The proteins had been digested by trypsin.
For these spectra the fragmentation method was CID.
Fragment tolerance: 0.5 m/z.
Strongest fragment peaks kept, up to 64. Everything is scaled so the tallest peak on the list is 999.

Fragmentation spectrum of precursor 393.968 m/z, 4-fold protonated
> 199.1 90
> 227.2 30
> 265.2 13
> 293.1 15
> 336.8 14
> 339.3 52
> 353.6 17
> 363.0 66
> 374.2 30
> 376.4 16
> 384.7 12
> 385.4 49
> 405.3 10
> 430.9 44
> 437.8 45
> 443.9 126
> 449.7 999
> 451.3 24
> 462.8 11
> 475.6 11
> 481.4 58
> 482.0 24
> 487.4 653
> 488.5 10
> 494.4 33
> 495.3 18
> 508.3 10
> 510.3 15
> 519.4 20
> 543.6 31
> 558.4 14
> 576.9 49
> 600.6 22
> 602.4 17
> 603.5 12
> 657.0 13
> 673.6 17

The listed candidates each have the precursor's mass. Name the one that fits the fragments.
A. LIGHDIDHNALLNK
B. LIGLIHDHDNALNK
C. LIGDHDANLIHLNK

A: LIGHDIDHNALLNK. In terms of matched b and y ions, the counts are 21 for A, 12 for B and 11 for C.

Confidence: 99%
Peak labels:
| m/z | ion |
|---|---|
| 199.1 | a2 |
| 227.2 | b2 |
| 374.2 | y3 |
| 443.9 | y12-H2O^3 or y12-NH3^3 |
| 449.7 | y12^3 |
| 451.3 | b8^2 |
| 487.4 | y4 |
| 488.5 | y4+i |
| 519.4 | y9^2 |
| 576.9 | y10^2 |
| 600.6 | b11^2 |